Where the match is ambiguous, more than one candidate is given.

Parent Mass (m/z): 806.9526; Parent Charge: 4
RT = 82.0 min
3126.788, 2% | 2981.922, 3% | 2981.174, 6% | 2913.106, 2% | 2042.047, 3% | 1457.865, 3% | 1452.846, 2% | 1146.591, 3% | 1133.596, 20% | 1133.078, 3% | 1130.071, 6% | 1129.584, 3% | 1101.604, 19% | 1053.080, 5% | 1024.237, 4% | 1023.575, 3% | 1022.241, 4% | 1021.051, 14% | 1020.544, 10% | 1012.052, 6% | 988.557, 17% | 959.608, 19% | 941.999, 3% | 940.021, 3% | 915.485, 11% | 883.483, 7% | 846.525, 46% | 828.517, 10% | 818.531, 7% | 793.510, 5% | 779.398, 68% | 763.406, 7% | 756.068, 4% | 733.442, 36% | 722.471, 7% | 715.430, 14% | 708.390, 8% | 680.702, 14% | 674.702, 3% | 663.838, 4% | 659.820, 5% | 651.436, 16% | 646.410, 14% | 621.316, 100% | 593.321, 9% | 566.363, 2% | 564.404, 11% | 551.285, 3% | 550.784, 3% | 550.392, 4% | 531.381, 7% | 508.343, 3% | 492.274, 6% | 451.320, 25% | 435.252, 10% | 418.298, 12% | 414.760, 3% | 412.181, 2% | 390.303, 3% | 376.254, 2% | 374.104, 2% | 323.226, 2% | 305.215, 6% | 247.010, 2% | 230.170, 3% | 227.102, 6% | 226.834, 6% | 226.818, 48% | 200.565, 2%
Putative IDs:
#1 [TMTpro]-LIDSIIPEPLGGAHRNPEAM[Oxidation]AASLK[TMTpro]	99%
Mods: a TMTpro tag on the N-terminus, oxidation on M20 and a TMTpro tag on K25; Molecular formula: C130[13C]14H240N34[15N]4O42S; Theoretical neutral mass: 3223.7884 Da; Error: -2.2 ppm; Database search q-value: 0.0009; Precursor neutral mass: 3223.781 Da
Fragment ions: 305.215 whole tag, 390.303 a1, 412.181 internal-NPEA, 418.298 b1, 451.320 y1, 531.381 b2, 551.285 internal-PEPLGG, 564.404 y2, 646.410 b3, 651.436 y3, 680.702 y17+++, 715.430 b4-H2O, 722.471 y4, 733.442 b4, 756.068 y19+++, 793.510 y5, 818.531 a5, 828.517 b5-H2O, 846.525 b5, 883.483 y15-CH4SO++, 915.485 y15++, 959.608 b6, 988.557 y17-CH4SO++, 1020.544 y17++, 1021.051 y17++ iso1, 1101.604 y19-CH4SO++, 1133.596 y19++

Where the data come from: Cleavage enzyme: trypsin. Data acquired on Orbitrap Fusion Lumos.